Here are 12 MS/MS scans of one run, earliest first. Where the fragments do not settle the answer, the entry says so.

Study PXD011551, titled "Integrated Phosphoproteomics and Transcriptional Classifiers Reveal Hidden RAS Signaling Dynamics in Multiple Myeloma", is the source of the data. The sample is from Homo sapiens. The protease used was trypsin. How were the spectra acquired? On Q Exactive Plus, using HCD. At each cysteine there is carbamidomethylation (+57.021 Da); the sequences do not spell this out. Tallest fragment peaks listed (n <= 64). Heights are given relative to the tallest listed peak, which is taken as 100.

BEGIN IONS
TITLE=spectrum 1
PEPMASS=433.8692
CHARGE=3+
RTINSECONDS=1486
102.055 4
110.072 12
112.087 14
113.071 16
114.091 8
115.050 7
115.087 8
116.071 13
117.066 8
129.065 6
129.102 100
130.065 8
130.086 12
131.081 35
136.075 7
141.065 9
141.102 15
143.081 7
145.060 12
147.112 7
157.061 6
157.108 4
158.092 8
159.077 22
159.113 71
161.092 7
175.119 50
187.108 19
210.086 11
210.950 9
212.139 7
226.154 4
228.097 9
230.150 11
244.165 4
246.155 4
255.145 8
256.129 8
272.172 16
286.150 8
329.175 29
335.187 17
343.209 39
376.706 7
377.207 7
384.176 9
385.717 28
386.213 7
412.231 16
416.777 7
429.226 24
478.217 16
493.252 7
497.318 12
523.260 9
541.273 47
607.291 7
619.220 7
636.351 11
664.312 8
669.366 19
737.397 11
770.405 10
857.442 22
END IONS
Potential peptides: {"ASSVSTKES(+79.97)PAR": 0.99}
PTMs: phosphorylation on S9; Backbone bonds with an ion: 6 of 11; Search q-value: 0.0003
Ions assigned:
E immonium	102.055
R-NH3 immonium	112.087
a2	131.081
b2-H2O	141.065
y1-H2O	157.108
y1-NH3	158.092
b2	159.077
y1	175.119
b3-H2O	228.097
y2	246.155
y6-H3PO4(2+)	335.187
y3	343.209
y6(2+)	384.176
y4-H3PO4	412.231
y8-H3PO4(2+)	429.226
y8(2+)	478.217
y5-H3PO4	541.273
y6-H3PO4	669.366
y8-H3PO4	857.442

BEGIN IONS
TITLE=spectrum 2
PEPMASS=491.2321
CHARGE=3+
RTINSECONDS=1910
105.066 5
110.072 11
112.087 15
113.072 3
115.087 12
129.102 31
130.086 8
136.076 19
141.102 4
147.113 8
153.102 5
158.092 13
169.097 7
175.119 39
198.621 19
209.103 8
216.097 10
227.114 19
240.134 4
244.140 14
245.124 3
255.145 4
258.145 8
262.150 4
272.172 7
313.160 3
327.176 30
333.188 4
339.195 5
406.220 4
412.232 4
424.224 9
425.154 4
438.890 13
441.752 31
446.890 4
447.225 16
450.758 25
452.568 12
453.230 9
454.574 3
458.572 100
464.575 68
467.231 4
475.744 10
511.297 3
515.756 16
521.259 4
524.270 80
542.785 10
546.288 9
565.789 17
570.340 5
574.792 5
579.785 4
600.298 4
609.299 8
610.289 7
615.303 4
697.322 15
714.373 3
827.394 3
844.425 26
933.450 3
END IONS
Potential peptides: {"SRT(+79.97)PPRSYNASR": 0.99}
PTMs: phosphorylation on T3; Backbone bonds with an ion: 9 of 11
Ions assigned:
R-NH3 immonium	112.087
Y immonium	136.076
y1-NH3	158.092
y1	175.119
b2-NH3	227.114
b2	244.140
y2-NH3	245.124
y2	262.150
b3-H3PO4	327.176
y3	333.188
b6-H3PO4(2+)	339.195
b4-H3PO4	424.224
b3	425.154
y4	447.225
precursor-H3PO4(3+)	458.572
y8-NH3(2+)	467.231
y8(2+)	475.744
y9-NH3(2+)	515.756
b9-H3PO4(2+)	521.259
y9(2+)	524.270
y10-H3PO4(2+)	565.789
b11-H3PO4(2+)	600.298
y5	610.289
y6	697.322
y8-NH3	933.450

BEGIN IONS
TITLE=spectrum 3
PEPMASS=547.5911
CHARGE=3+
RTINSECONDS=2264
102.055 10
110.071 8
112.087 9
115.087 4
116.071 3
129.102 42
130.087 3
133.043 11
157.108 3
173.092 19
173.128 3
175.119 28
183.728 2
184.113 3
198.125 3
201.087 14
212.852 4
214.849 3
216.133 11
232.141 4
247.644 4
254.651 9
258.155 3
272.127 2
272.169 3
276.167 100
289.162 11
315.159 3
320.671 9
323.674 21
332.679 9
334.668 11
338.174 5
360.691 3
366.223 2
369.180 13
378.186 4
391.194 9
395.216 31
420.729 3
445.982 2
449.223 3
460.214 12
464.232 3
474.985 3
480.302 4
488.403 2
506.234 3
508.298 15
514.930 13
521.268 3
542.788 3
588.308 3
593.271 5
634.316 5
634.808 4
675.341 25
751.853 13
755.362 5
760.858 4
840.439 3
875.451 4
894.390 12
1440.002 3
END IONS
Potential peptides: {"RTHLCSLSKS(+79.97)DTR": 0.95}
PTMs: phosphorylation on S10; Backbone bonds with an ion: 8 of 12
Ions assigned:
H immonium	110.071
R-NH3 immonium	112.087
C(cam) immonium	133.043
y1-H2O	157.108
y1	175.119
int SK-H2O	198.125
int SK	216.133
b4(2+)	254.651
b2	258.155
y2	276.167
b5(2+)	334.668
y6-H3PO4(2+)	338.174
b6-H2O(2+)	369.180
b6(2+)	378.186
y3	391.194
b3	395.216
y4-H3PO4	460.214
a4	480.302
b4	508.298
precursor-H3PO4(3+)	514.930
y5-H3PO4	588.308
b11-H3PO4(2+)	634.316
y6-H3PO4	675.341
b6	755.362
y8-H3PO4	875.451

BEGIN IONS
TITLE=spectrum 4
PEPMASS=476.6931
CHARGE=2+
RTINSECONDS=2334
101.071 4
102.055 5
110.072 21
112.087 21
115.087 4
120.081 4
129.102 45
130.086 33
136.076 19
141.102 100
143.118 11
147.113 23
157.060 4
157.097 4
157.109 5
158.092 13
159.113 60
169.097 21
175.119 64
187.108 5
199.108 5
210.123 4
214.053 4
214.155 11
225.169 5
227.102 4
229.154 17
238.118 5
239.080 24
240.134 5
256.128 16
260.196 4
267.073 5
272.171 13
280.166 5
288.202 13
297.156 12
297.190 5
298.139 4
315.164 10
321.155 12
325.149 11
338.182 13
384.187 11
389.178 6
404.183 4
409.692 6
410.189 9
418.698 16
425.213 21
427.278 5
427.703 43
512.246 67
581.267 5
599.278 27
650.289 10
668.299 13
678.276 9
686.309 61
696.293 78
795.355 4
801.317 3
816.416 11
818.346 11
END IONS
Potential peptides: {"S(+79.97)VSSSSYR": 0.98}
PTMs: phosphorylation on S1; Backbone bonds with an ion: 6 of 7; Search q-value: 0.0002
Ions assigned:
R-NH3 immonium	112.087
Y immonium	136.076
y1-H2O	157.109
y1-NH3	158.092
b2-H3PO4	169.097
y1	175.119
a2	239.080
b3-H3PO4	256.128
b2	267.073
y2-NH3	321.155
y2	338.182
y7-H2O(2+)	384.187
y3	425.213
precursor-H3PO4(2+)	427.703
y4	512.246
y5-H2O	581.267
y5	599.278
y6-H2O	668.299
y6	686.309

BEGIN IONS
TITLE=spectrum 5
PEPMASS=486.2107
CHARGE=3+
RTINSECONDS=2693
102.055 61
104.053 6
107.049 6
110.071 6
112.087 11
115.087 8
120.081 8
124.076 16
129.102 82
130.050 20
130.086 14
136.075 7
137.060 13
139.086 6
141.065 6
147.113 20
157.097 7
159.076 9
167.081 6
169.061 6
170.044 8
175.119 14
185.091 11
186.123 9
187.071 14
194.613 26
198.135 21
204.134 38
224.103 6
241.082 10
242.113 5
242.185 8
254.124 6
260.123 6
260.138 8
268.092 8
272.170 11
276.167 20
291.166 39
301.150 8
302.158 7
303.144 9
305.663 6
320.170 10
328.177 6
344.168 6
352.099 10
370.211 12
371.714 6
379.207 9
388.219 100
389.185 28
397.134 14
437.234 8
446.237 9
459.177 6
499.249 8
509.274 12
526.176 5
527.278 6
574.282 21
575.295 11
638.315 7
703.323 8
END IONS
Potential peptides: {"KLTS(+79.97)DEEGEPSGK": 0.60, "KLT(+79.97)SDEEGEPSGK": 0.35}
These differ only in where the modification sits.
Ions assigned (best match):
E immonium	102.055
y1-H2O	129.102
y1-NH3	130.086
y1	147.113
y2-H2O	186.123
y4(2+)	194.613
y2	204.134
int PSG-H2O	224.103
int PSG	242.113
b2	242.185
y3	291.166
y4-H2O	370.211
y4	388.219
y5-H2O	499.249
b5-H3PO4	527.278
y6	574.282
y7	703.323

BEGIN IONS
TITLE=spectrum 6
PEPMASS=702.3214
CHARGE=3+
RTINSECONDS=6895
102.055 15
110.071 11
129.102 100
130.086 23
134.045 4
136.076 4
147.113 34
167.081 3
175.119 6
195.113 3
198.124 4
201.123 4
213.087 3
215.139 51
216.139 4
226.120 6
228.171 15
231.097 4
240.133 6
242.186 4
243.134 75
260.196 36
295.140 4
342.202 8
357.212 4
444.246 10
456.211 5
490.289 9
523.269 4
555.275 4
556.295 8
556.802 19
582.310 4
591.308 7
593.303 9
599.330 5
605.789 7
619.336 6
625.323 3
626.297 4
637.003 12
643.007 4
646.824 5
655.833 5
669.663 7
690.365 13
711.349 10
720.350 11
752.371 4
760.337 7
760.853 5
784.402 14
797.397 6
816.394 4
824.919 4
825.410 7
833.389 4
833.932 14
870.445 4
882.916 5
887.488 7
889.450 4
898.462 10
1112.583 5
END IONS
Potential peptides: {"IEVKEES(+79.97)PQS(+79.97)KAETELK": 0.99}
PTMs: phosphorylation on S7 and phosphorylation on S10; Backbone bonds with an ion: 7 of 16; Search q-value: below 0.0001
Ions assigned:
E immonium	102.055
y1-H2O	129.102
y1-NH3	130.086
y1	147.113
int PQ-CO	198.124
int ET-H2O	213.087
a2	215.139
int PQ	226.120
int VK	228.171
int ET	231.097
y2-H2O	242.186
b2	243.134
y2	260.196
b3	342.202
int EVK	357.212
y8-H3PO4(2+)	444.246
y4	490.289
y10-H3PO4(2+)	556.802
b5-NH3	582.310
y10(2+)	605.789
precursor-H3PO4(3+)	669.663
y6	690.365
b6-NH3	711.349
b7-H3PO4	797.397
y14-H3PO4(2+)	833.389
y15-H3PO4(2+)	882.916
y8-H3PO4	887.488
y10-H3PO4	1112.583

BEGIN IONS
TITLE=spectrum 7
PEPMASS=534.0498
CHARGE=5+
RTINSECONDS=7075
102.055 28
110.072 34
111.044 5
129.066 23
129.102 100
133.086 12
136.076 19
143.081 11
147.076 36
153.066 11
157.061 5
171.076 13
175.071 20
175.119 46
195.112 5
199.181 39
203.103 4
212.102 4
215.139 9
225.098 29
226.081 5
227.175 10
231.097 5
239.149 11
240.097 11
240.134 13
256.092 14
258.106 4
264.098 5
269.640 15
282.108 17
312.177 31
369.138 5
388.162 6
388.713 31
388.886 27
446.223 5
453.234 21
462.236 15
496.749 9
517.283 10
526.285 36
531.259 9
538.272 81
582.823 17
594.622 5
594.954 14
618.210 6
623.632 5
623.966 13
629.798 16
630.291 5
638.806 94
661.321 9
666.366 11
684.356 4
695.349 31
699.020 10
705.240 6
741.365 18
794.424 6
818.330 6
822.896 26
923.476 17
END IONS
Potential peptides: {"SSSTELLS(+79.97)HYDSDIKEQKPEHR": 0.35, "SSS(+79.97)TELLSHYDSDIKEQKPEHR": 0.25, "SSST(+79.97)ELLSHYDSDIKEQKPEHR": 0.20, "S(+79.97)SSTELLSHYDSDIKEQKPEHR": 0.10}
These differ only in where the modification sits.
Ions assigned (best match):
E immonium	102.055
H immonium	110.072
Y immonium	136.076
a2	147.076
b2-H2O	157.061
b2	175.071
y1	175.119
int LL-CO	199.181
int TE-CO	203.103
int LL	227.175
int TE	231.097
int EQ-H2O	240.097
int EQ	258.106
y4(2+)	269.640
y2	312.177
y6-H2O(2+)	388.713
y9(3+)	388.886
y7-H2O(2+)	453.234
y7(2+)	462.236
y8-H2O(2+)	517.283
y8(2+)	526.285
y4	538.272
y9(2+)	582.823
y14(3+)	594.622
y5	666.366
y12(2+)	741.365
y6	794.424
y13(2+)	822.896

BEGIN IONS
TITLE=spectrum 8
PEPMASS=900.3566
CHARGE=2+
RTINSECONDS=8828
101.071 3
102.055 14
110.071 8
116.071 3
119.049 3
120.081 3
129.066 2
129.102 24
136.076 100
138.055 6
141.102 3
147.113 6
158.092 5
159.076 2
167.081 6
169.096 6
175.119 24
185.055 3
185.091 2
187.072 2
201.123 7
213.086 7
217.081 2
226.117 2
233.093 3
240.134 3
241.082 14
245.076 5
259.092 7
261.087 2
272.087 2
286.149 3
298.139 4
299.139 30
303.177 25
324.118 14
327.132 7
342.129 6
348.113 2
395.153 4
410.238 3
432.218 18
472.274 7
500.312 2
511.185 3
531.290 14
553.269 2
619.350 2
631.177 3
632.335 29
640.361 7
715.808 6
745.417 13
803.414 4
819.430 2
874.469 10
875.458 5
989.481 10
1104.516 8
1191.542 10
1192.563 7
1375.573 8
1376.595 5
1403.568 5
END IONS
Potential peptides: {"YYS(+79.97)DSDDELTVEQR": 0.95}
PTMs: phosphorylation on S3; Backbone bonds with an ion: 11 of 13; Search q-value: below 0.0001
Ions assigned:
Q immonium	101.071
E immonium	102.055
Y immonium	136.076
y1-NH3	158.092
y1	175.119
int TV	201.123
int DE-CO	217.081
int DE	245.076
y2-NH3	286.149
a2	299.139
y2	303.177
b2	327.132
y3	432.218
b4-H3PO4	511.185
y4	531.290
y5	632.335
y6	745.417
y7	874.469
y8	989.481
y9	1104.516
y10	1191.542

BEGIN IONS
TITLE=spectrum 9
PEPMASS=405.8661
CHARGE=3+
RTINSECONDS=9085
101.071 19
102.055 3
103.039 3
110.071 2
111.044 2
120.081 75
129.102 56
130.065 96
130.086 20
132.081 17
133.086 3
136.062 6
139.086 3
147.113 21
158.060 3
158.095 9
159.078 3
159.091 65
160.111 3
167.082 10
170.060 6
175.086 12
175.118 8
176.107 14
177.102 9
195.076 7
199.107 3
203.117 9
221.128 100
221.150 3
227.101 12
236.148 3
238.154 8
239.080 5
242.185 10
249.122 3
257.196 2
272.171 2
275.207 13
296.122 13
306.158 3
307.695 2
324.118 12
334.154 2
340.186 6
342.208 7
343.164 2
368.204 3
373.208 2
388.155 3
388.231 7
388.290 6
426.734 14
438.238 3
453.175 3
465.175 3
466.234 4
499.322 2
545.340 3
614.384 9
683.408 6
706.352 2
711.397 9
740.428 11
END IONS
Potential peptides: {"TFWS(+79.97)PELKK": 0.99}
PTMs: phosphorylation on S4; Backbone bonds with an ion: 5 of 8; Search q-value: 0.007
Ions assigned:
E immonium	102.055
F immonium	120.081
y1-H2O	129.102
y1-NH3	130.086
y1	147.113
W immonium	159.091
int PE-CO	199.107
a2	221.128
int PE	227.101
int LK	242.185
b2	249.122
y2-H2O	257.196
y2	275.207
int FW-CO	306.158
y5(2+)	307.695
int FW	334.154
int PEL	340.186
y6-H3PO4(2+)	342.208
precursor-H3PO4(3+)	373.208
y3	388.290
y4-H2O	499.322
y5	614.384
y6-H3PO4	683.408

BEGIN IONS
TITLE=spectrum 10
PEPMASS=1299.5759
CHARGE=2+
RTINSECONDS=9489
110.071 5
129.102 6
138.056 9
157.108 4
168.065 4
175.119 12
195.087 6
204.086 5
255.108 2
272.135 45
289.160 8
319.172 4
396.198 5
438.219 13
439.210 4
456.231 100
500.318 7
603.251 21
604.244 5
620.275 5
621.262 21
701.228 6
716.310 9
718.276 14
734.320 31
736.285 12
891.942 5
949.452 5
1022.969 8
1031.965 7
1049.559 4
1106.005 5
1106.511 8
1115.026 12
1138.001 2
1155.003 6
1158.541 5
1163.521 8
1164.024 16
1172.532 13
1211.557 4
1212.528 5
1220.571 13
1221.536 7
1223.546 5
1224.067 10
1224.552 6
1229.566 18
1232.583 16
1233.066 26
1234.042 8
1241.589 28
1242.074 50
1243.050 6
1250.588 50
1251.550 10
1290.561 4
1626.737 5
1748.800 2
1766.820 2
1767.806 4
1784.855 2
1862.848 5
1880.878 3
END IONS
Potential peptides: {"RDS(+79.97)FDDRGPSLNPVLDYDHGSR": 0.85, "other": 0.15}
PTMs: phosphorylation on S3; Backbone bonds with an ion: 9 of 21
Ions assigned:
H immonium	110.071
y1-H2O	157.108
y1	175.119
int HG	195.087
b2-NH3	255.108
b2	272.135
y3	319.172
y4-H2O	438.219
y4-NH3	439.210
y4	456.231
b5-H3PO4	603.251
b5	701.228
y6-H2O	716.310
b6-H3PO4	718.276
y6	734.320
y16(2+)	891.942
y17(2+)	949.452
b18-H3PO4(2+)	1022.969
y20-H3PO4(2+)	1115.026
y20-H2O(2+)	1155.003
y10	1158.541
b21-H3PO4(2+)	1163.521
y20(2+)	1164.024
y21-H3PO4(2+)	1172.532
b21(2+)	1212.528
y21(2+)	1221.536
precursor-H3PO4(2+)	1250.588
precursor-H2O(2+)	1290.561
b16-H3PO4	1766.820
y17-NH3	1880.878

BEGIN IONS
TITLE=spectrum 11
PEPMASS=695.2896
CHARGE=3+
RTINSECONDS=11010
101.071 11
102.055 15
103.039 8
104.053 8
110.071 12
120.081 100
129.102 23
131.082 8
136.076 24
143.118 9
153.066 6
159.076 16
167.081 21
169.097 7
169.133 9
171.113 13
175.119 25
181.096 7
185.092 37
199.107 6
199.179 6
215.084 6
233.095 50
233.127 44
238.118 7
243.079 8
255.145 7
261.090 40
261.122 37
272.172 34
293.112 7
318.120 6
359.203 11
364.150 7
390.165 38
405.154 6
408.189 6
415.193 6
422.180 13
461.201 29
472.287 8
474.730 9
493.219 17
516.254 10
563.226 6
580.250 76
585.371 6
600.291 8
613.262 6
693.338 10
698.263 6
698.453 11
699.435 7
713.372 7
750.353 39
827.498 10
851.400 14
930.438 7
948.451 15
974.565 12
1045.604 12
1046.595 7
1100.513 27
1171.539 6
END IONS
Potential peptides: {"EMFPYEAST(+79.97)PTGISASCR": 0.65, "EMFPYEAS(+79.97)TPTGISASCR": 0.25, "EMFPY(+79.97)EASTPTGISASCR": 0.10}
These differ only in where the modification sits.
Ions assigned (best match):
a1	102.055
M immonium	104.053
F immonium	120.081
int AS-CO	131.082
Y immonium	136.076
int GI-CO	143.118
int AS	159.076
int GI	171.113
y1	175.119
int PT-H2O	181.096
int PT	199.107
a2	233.095
int PY-CO	233.127
b2-H2O	243.079
b2	261.090
int PY	261.122
int YE	293.112
y2-NH3	318.120
int YEA	364.150
int PYE	390.165
y3-NH3	405.154
int FPY	408.189
y3	422.180
int PYEA	461.201
y9(2+)	474.730
y4	493.219
y10-H3PO4(2+)	516.254
y5-NH3	563.226
y5	580.250
y6	693.338
y7	750.353
y8	851.400
y9-H2O	930.438
y9	948.451

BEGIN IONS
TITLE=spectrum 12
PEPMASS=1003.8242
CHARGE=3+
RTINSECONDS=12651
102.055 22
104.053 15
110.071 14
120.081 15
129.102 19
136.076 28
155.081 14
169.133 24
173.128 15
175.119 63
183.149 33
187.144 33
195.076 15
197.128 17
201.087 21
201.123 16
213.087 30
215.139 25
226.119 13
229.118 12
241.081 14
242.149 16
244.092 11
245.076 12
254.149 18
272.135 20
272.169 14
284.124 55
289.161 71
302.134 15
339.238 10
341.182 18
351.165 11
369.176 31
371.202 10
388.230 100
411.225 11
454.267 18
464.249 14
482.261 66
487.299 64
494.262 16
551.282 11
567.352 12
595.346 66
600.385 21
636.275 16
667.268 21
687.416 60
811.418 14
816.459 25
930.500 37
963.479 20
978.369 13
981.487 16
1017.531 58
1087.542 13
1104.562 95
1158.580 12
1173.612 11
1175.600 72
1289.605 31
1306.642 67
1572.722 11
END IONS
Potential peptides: {"IDGPVISEST(+79.97)PIAETIMASSNESLVVNR": 0.55, "IDGPVISES(+79.97)TPIAETIMASSNESLVVNR": 0.35, "IDGPVISESTPIAET(+79.97)IMASSNESLVVNR": 0.05}
These differ only in where the modification sits.
Ions assigned (best match):
E immonium	102.055
M immonium	104.053
int GP	155.081
int PV-CO	169.133
y1	175.119
int TI-CO	187.144
int PV	197.128
int AE	201.087
a2	201.123
int TI	215.139
b2	229.118
int NE	244.092
int GPV	254.149
y2-NH3	272.135
int AET-H2O	284.124
y2	289.161
int AET	302.134
int DGPV	369.176
y3-NH3	371.202
y3	388.230
int PIAE	411.225
a5	454.267
b5-H2O	464.249
b5	482.261
y4	487.299
a6	567.352
b6	595.346
y5	600.385
y6	687.416
b8	811.418
y7	816.459
y8	930.500
b10-H3PO4	981.487
y9	1017.531
y10-NH3	1087.542
y10	1104.562
y11-NH3	1158.580
y11	1175.600
b12	1289.605
y12	1306.642
b15-H2O	1572.722